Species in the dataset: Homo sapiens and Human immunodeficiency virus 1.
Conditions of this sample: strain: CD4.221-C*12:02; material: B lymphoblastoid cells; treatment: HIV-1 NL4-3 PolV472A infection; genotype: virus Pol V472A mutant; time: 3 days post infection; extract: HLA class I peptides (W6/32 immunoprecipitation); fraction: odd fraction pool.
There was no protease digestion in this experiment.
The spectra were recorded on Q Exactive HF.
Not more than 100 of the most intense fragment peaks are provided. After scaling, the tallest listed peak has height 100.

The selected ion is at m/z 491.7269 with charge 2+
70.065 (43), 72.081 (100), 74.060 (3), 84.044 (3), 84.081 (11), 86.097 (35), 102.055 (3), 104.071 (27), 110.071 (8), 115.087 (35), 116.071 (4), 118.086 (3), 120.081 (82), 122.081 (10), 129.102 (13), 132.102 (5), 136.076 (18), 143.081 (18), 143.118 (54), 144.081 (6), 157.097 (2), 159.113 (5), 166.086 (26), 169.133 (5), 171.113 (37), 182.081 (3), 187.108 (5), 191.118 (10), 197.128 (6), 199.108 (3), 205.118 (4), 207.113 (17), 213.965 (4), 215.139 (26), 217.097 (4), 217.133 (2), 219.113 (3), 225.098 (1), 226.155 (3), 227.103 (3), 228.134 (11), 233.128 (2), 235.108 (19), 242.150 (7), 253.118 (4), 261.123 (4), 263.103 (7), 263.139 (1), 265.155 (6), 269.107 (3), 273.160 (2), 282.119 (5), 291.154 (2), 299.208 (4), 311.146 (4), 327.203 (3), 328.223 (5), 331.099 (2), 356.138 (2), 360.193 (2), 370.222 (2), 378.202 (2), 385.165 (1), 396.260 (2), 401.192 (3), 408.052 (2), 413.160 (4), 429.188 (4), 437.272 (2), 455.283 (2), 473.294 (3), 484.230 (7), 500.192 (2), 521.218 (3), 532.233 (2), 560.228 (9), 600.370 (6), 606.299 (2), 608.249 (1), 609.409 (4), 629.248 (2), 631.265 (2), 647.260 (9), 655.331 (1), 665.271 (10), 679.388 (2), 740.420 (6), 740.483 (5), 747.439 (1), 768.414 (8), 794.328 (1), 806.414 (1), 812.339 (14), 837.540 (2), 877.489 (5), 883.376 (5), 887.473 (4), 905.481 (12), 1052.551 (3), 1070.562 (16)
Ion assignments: {"y1 +F": 166.086, "y2 +S": 253.118, "y4 +HM": 521.218, "y5 +S": 608.249, "y6 +G": 665.271, "y7 +F": 812.339, "y8 +A": 883.376, "b2 +VA": 171.113, "y2-H2O": 235.108, "y6-H2O": 647.260, "y7-H2O": 794.328, "a2": 143.118, "int. AF-CO": 191.118, "int. AF": 219.113, "int. SH": 225.098, "int. HM": 269.107, "int. GSH": 282.119, "int. SHM": 356.138, "int. GSHM": 413.160, "int. FGSH": 429.188, "imm. V": 72.081, "imm. H": 110.071, "imm. F": 120.081}
Sequences that fit:
1) VAFGSHMSF	confident
Mods: none
Formula: C45H63N11O12S
Calculated monoisotopic mass: 981.4378 Da
Precursor mass error: +1.4 ppm
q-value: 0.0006
Protein: TIR domain-containing adapter molecule 1 (TICAM1, Q8IUC6)
Protein positions: 589-597
Observed mass: 981.439 Da
Order taken from the database: H6-M7